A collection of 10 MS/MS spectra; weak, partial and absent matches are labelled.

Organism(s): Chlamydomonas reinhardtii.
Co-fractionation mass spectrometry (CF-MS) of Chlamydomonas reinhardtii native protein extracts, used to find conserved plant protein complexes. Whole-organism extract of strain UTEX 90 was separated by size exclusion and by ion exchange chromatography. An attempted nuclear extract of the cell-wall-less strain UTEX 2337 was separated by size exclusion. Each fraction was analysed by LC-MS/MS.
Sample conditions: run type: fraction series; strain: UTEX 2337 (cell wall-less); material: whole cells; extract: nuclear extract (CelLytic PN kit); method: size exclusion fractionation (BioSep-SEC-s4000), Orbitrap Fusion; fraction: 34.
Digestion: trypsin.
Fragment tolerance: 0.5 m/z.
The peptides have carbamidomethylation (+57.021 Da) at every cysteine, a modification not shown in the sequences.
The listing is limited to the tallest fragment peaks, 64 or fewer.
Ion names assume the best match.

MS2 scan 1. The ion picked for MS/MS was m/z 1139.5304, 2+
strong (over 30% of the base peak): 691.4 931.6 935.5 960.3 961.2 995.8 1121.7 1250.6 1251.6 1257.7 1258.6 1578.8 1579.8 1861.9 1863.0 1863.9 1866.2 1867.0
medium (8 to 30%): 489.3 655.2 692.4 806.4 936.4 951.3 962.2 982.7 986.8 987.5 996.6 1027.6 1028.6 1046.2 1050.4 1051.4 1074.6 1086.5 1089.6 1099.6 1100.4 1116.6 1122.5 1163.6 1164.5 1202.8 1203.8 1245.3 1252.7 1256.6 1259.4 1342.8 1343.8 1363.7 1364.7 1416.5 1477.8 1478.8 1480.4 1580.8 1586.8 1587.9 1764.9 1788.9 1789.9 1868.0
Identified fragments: y5 at 489.3, y7 at 691.4, y8 at 806.4, y9 at 935.5, y10 at 1050.4, y11 at 1163.6, y12 at 1250.6, y13 at 1363.7, y14 at 1477.8, y15 at 1578.8, y17 at 1764.9, y18 at 1861.9, y18²⁺ at 931.6, y19²⁺ at 995.8, y20²⁺ at 1046.2, b9 at 1027.6, b12 at 1342.8, b14 at 1586.8, b16 at 1788.9, y7 isotope at 692.4, y9 isotope at 936.4, b9 isotope at 1028.6, y10 isotope at 1051.4, y11 isotope at 1164.5, y12 isotope at 1251.6, b12 isotope at 1343.8, y14 isotope at 1478.8, y15 isotope at 1579.8, b14 isotope at 1587.9, b16 isotope at 1789.9, y18 isotope at 1863.0
First choice: WTKPSVTNISLDEDSDEAGGR selected as M+1
Posterior probability: 99%
Mods: none | Formula: C95H149N27O38 | Monoisotopic mass: 2276.0557 Da | Share of listed intensity explained: 55%

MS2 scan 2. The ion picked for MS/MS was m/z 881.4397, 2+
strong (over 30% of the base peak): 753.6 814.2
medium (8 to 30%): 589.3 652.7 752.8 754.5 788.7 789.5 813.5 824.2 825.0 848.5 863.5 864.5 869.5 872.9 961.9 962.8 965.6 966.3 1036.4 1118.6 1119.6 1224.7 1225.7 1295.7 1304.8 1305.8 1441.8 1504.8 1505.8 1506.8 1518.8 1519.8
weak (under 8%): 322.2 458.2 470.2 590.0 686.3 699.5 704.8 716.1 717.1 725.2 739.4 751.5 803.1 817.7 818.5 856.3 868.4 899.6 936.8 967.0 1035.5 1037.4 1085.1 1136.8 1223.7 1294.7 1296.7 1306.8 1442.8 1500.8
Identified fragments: y7 at 751.5, y9 at 1035.5, y11 at 1223.7, y12 at 1294.7, y14 at 1504.8, y14²⁺ at 752.8, y15²⁺ at 788.7, y16²⁺ at 824.2, b9 at 863.5, b15-NH3 at 1500.8
First choice: NAAPIAGMHFYGSSLPK selected as M+1
Posterior probability: 85%
Could also be: something else [15%]
Mods: none | Formula: C80H121N21O22S | Monoisotopic mass: 1759.8716 Da | Share of listed intensity explained: 14% | Organism: Chlamydomonas reinhardtii

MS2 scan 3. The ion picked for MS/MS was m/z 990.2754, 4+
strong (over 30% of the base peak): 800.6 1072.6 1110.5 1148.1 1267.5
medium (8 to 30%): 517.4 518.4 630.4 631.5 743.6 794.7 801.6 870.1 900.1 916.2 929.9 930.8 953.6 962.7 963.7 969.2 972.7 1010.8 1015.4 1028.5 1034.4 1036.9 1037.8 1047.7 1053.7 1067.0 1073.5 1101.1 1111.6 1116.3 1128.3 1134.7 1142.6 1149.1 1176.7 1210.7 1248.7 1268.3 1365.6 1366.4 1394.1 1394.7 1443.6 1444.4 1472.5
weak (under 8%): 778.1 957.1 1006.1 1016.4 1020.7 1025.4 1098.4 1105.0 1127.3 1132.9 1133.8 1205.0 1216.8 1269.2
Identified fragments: y5 at 517.4, y6 at 630.4, y7 at 743.6, y8 at 800.6, y10 at 1015.4, y11 at 1072.6, y19²⁺ at 969.2, y20²⁺ at 1025.4, b21²⁺ at 1142.6, b23²⁺ at 1267.5, b25²⁺ at 1365.6, b28²⁺ at 1472.5, b30³⁺ at 1053.7, b32³⁺ at 1110.5, b33³⁺ at 1148.1, y13-H2O or y35³⁺ at 1210.7, y5 isotope at 518.4, y6 isotope at 631.5, y8 isotope at 801.6, y10 isotope at 1016.4, y11 isotope at 1073.5
First choice: TN(+0.98)LTEAEVGPVREQLAQALFDHIPVGVGSQGIIPTTAK
Posterior probability: 50%
Could also be: TNLTEAEVGPVREQLAQALFDHIPVGVGSQGIIPTTAK selected as M+1 [35%]; something else [15%]

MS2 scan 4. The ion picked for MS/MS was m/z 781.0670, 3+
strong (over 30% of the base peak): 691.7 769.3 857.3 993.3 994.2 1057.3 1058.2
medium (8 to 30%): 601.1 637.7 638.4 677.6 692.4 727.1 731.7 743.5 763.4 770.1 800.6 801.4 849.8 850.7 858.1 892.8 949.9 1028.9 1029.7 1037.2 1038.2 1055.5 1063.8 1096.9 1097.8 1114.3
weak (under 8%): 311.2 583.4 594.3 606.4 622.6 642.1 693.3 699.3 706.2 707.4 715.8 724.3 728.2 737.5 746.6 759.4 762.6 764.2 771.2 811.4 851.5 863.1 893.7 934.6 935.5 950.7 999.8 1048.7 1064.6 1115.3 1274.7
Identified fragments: y5 at 583.4, y7 at 811.4, y9 at 1055.5, y11²⁺ at 606.4, y12²⁺ at 642.1, y13²⁺ at 677.6, y14²⁺ at 727.1, y15²⁺ at 800.6, y16²⁺ at 857.3, y17²⁺ at 892.8, y18²⁺ at 949.9, y19²⁺ at 993.3, y20²⁺ at 1028.9, y21²⁺ at 1057.3, y22²⁺ at 1114.3, b8-NH3 at 724.3
First choice: LNGASNALFVAAGVEDLDTHGLR selected as M+1
Posterior probability: 80%
Could also be: LNGASN(+0.98)ALFVAAGVEDLDTHGLR [15%]
Organism: Chlamydomonas reinhardtii

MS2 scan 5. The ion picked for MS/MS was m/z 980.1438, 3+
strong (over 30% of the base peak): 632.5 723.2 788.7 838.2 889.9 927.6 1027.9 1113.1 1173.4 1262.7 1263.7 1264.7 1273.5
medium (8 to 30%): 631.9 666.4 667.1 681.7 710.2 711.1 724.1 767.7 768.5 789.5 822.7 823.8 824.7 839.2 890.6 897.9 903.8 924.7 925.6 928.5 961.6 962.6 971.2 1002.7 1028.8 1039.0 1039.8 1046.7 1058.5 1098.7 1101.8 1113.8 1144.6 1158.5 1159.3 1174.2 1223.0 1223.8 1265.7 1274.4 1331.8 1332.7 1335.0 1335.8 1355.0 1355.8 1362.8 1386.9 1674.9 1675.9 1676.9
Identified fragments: y12 at 1262.7, y12²⁺ at 631.9, b11 at 1058.5, b14²⁺ at 723.2, b15²⁺ at 788.7, b16 at 1674.9, b16²⁺ at 838.2, y9-H2O at 961.6, y9-NH3 at 962.6, b27-H2O²⁺ at 1386.9, b26²⁺ or b13 at 1331.8, y12 isotope at 1263.7, b16 isotope at 1675.9
First choice: NMISGAAQADVCLLMVPADGNFTTAIQK selected as M+2
Posterior probability: 55%
Could also be: something else [45%]

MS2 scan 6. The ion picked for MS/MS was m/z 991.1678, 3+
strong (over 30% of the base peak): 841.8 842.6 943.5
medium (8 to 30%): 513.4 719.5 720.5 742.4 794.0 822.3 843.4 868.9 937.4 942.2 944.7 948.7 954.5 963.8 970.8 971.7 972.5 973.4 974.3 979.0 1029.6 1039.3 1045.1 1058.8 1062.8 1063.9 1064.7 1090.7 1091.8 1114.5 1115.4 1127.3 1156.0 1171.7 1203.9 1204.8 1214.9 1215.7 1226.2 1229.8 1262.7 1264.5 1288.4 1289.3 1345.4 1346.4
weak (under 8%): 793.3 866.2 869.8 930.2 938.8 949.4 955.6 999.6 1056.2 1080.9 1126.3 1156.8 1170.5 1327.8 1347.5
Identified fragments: y4 at 513.4, y9 at 1090.7, y14²⁺ at 793.3, y15²⁺ at 822.3, y18²⁺ at 970.8, y21²⁺ at 1114.5, y22²⁺ at 1170.5, y25²⁺ at 1345.4, b7 at 742.4, b9 at 972.5, b10 at 1029.6, b11 at 1126.3, b9-H2O at 954.5, b9-H2O isotope at 955.6
First choice: AAHDFSLTEGPLSGPMGPLPHTLEPQLR selected as M+3
Posterior probability: 75%
Could also be: AAHDFSLTEGPLSGPMGPLPHTLEPQ(+0.98)LR selected as M+2 [15%]
Organism: Chlamydomonas reinhardtii

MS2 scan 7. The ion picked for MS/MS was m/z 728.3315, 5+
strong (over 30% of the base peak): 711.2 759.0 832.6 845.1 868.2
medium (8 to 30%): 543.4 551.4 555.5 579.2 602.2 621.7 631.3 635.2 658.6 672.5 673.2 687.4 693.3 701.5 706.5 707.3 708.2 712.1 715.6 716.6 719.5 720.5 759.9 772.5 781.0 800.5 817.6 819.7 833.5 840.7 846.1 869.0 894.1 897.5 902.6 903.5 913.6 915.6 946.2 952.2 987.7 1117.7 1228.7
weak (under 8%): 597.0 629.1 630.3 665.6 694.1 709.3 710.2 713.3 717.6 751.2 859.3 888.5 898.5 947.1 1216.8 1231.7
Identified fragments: y15²⁺ at 759.0, y16²⁺ at 832.6, y17²⁺ at 868.2, y17³⁺ at 579.2, y19²⁺ at 946.2, y19³⁺ at 631.3, b14²⁺ at 781.0, b16²⁺ at 902.6, b17²⁺ at 952.2, b18²⁺ at 987.7
First choice: TCTQTMAADHTDQVWGVAFSSTGSHLASVGDDKR selected as M+1
Posterior probability: 55%
Could also be: something else [45%]

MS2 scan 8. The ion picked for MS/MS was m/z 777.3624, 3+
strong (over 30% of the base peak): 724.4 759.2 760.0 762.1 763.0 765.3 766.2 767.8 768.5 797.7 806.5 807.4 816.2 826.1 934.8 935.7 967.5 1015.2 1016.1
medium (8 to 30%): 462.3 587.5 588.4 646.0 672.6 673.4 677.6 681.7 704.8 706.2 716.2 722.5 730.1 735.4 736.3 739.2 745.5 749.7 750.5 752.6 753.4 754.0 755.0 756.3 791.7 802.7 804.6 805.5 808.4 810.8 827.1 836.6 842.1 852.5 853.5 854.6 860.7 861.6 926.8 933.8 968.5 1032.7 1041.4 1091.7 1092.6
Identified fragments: y4 at 462.3, y6 at 722.5, y7 at 853.5, y8 at 967.5, y14²⁺ at 762.1, y15²⁺ at 797.7, b5 at 735.4, b6 at 806.5, b11²⁺ at 646.0, b12²⁺ at 681.7, b18²⁺ at 1041.4, b19²⁺ or y19-H2O²⁺ at 1091.7, b6 isotope at 807.4, y8 isotope at 968.5
First choice: KIWCFAPDTNGANMM(+15.99)IDVTK selected as M+2
Posterior probability: 50%
Could also be: KIWCFAPDTNGANM(+15.99)MIDVTK selected as M+2 [45%]
Organism: Chlamydomonas reinhardtii

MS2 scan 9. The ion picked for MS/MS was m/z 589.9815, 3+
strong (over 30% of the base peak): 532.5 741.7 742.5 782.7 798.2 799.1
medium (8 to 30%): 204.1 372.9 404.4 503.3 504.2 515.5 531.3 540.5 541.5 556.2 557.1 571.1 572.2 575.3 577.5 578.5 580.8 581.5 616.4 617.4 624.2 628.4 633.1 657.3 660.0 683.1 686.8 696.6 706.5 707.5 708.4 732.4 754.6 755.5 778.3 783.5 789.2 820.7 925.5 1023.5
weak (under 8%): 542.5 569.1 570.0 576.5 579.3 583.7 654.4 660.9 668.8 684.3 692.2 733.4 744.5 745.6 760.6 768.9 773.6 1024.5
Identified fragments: y2 at 204.1, y4 at 404.4, y5 at 503.3, y6 at 616.4, y7 at 744.5, y7²⁺ at 372.9, y10²⁺ at 531.3, y12²⁺ at 660.0, y13²⁺ at 741.7, y14²⁺ at 798.2, y14³⁺ at 532.5, y15³⁺ at 556.2, b5 at 577.5, b6 at 706.5, b9 at 1023.5, b11²⁺ at 633.1, b14²⁺ at 782.7, b14-H2O²⁺ at 773.6, y5 isotope at 504.2, b5 isotope at 578.5, y6 isotope at 617.4, b6 isotope at 707.5, b9 isotope at 1024.5
First choice: TAIYKEMADKLVAEGK selected as M+1
Posterior probability: 99%
Mods: none | Formula: C78H131N19O25S | Monoisotopic mass: 1765.9284 Da | Share of listed intensity explained: 56% | Organism: Chlamydomonas reinhardtii

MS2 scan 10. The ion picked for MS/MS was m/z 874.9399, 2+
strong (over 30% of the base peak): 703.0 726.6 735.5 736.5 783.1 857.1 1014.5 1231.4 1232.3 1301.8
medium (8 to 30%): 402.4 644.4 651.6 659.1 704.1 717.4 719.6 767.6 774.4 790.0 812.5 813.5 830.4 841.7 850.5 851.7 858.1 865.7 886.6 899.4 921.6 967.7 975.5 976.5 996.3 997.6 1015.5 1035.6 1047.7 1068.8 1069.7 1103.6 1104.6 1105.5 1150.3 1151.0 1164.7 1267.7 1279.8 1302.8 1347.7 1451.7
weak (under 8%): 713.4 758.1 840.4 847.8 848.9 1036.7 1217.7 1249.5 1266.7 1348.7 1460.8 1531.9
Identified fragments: y4 at 402.4, y7 at 735.5, y8 at 850.5, y9 at 921.6, y10 at 1035.6, y11 at 1164.7, y12 at 1279.8, y14 at 1451.7, y14²⁺ at 726.6, y15²⁺ at 783.1, b9 at 899.4, b10 at 1014.5, b13 at 1347.7, b14 at 1460.8, b15 at 1531.9, y7-H2O or y14-H2O²⁺ at 717.4, y7 isotope at 736.5, y8 isotope at 851.7, b10 isotope at 1015.5, y10 isotope at 1036.7, b13 isotope at 1348.7
First choice: ALLGDDENADPHVLAAK
Posterior probability: 99%
Mods: none | Formula: C75H121N21O27 | Monoisotopic mass: 1747.8741 Da | Share of listed intensity explained: 42% | Organism: Chlamydomonas reinhardtii